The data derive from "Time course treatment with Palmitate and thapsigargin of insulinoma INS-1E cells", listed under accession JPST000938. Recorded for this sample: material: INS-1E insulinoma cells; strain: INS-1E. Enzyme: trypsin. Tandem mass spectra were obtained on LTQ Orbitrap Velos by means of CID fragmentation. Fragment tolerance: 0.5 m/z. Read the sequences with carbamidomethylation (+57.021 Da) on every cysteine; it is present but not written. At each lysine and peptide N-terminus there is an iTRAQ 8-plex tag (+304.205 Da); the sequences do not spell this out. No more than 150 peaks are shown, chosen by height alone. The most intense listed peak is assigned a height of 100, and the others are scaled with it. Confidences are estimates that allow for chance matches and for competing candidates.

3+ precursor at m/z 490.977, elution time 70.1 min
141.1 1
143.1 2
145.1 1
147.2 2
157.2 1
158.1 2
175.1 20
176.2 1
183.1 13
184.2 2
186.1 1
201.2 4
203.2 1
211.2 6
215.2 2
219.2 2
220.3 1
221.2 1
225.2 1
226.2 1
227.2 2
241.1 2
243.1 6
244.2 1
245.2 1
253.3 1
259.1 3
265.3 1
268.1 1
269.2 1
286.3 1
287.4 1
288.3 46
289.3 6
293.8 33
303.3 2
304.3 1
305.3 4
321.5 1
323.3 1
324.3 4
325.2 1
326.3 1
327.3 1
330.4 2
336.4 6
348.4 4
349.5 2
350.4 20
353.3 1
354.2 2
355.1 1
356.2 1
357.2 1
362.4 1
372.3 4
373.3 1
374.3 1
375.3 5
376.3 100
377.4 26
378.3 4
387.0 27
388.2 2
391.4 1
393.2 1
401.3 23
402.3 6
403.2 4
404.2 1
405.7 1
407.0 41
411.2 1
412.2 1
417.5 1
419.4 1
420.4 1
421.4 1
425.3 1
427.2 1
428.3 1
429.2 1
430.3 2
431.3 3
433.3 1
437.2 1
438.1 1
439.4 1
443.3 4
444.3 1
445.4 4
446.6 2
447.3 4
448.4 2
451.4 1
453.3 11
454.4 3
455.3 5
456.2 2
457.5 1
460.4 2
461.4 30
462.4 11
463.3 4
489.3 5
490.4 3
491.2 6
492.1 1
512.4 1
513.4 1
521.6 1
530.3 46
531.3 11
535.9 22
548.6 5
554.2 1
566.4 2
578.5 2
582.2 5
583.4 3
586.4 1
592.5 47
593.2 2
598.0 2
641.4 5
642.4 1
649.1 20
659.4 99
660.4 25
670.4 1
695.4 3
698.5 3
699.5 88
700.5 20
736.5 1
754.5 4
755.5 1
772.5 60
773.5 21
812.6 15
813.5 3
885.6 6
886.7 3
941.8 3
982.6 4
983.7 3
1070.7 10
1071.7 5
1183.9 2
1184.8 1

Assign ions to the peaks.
[(175.1, "y1+ +R"), (288.3, "y2+ +L"), (401.3, "y3+ +L"), (201.2, "y3++"), (530.3, "y4+ +E"), (659.4, "y5+ +E"), (330.4, "y5++"), (772.5, "y6+ +L"), (387.0, "y6++"), (885.6, "y7+ +I"), (443.3, "y7++"), (982.6, "y8+ +P"), (548.6, "y9++ +L"), (376.3, "b1+ +A"), (293.8, "b3++ +LP"), (699.5, "b4+ +I"), (350.4, "b4++"), (812.6, "b5+ +L"), (407.0, "b5++"), (941.8, "b6+ +E"), (1070.7, "b7+ +E"), (535.9, "b7++"), (592.5, "b8++ +L"), (649.1, "b9++ +L"), (641.4, "y5-H2O+"), (754.5, "y6-H2O+"), (348.4, "a1+"), (461.4, "a2+"), (377.4, "b1+ iso1"), (402.3, "y3+ iso1"), (531.3, "y4+ iso1"), (642.4, "y5-H2O+ iso1"), (660.4, "y5+ iso1"), (700.5, "b4+ iso1"), (755.5, "y6-H2O+ iso1"), (773.5, "y6+ iso1"), (813.5, "b5+ iso1"), (886.7, "y7+ iso1"), (983.7, "y8+ iso1"), (1071.7, "b7+ iso1")]

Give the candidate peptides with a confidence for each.
  ALPILEELLR, confident

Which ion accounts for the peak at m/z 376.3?
At m/z 376.3: b1+, corresponding to the first residue (A), charge 1+.

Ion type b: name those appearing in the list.
b1, b3, b4, b5, b6, b7, b8 and b9.